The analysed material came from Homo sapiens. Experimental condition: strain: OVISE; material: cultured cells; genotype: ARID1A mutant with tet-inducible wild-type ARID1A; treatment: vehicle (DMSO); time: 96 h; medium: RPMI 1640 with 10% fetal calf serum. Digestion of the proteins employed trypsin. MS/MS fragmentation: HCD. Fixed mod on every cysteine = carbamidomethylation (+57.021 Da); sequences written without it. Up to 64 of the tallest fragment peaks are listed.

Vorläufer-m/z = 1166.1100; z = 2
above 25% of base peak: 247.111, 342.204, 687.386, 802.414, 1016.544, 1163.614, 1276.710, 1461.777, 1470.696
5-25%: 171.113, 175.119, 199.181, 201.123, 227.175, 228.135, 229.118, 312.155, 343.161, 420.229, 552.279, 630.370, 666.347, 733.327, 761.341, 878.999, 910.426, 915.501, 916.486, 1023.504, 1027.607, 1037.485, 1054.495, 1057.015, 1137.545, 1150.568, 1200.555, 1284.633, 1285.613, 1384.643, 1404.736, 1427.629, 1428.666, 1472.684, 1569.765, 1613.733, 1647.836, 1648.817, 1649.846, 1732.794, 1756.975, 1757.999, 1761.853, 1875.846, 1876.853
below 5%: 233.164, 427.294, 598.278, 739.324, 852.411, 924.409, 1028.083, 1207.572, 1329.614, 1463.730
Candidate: LIDLNNGEGQIFTIDGPLCLK isolated at M+1
Certainty: 85%
Close rivals: LIDLNN(deam)GEGQIFTIDGPLCLK (prob. 5%)
Mods: only the fixed ones
Chemical formula: C103H168N26O33S
Organism: Homo sapiens
Neutral mass: 2330.205 Da (M+1 peak)
Order taken from the database: L4-N5, G7-E8, P17-L18, C19-K21
Ions assigned for the leading candidate:
- 420.23: y3
- 630.37: y5
- 687.39: y6
- 802.41: y7
- 915.50: y8
- 1016.54: y9
- 1163.61: y10
- 1276.71: y11
- 1404.74: y12
- 1461.78: y13
- 1647.84: y15
- 1761.85: y16
- 227.18: b2
- 342.20: b3
- 666.35: b6-17
- 852.41: b8-17
- 1037.49: b10-17
- 1150.57: b11-17
- 199.18: a2
- 201.12: internal-ID-28
- 228.14: internal-LN
- 229.12: internal-ID
- 343.16: internal-DLN